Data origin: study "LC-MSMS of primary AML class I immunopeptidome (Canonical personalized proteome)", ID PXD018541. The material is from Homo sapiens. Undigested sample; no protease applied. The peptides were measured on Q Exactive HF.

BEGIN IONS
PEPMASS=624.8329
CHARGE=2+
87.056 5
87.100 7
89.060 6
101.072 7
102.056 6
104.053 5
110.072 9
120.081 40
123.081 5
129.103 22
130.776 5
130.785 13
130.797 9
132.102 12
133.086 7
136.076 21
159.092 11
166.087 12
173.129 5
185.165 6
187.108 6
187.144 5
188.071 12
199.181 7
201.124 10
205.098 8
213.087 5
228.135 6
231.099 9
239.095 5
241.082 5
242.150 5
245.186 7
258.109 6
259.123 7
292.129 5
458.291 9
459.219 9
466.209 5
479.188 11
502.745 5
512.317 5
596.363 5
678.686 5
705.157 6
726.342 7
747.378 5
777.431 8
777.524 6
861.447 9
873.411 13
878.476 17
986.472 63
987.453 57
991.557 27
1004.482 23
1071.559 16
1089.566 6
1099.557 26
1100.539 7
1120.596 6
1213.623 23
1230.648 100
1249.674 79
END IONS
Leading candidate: QEITRDFNLL
Probability correct: 0.99
Calculated monoisotopic mass: 1247.6510 Da | Error: +0.2 ppm | Share of listed intensity explained: 41% | Bonds covered: 6 of 9 | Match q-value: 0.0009 | Protein: Cytokine-like protein 1 (CYTL1, Q9NRR1) | Species: Homo sapiens | Precursor neutral mass: 1247.651 Da | Residues whose order the peaks leave open: R5-N8
Labelled peaks: 87.056 N immonium | 101.072 a1 | 102.056 E immonium | 120.081 F immonium | 132.102 y1 | 241.082 b2-NH3 | 245.186 y2 | 258.109 b2 | 502.745 b8²⁺ | 726.342 b6-NH3 | 777.431 y6 | 861.447 y7-NH3 | 873.411 b7-NH3 | 878.476 y7 | 986.472 b8-H2O | 987.453 b8-NH3 | 991.557 y8 | 1004.482 b8 | 1099.557 b9-H2O | 1100.539 b9-NH3 | 1120.596 y9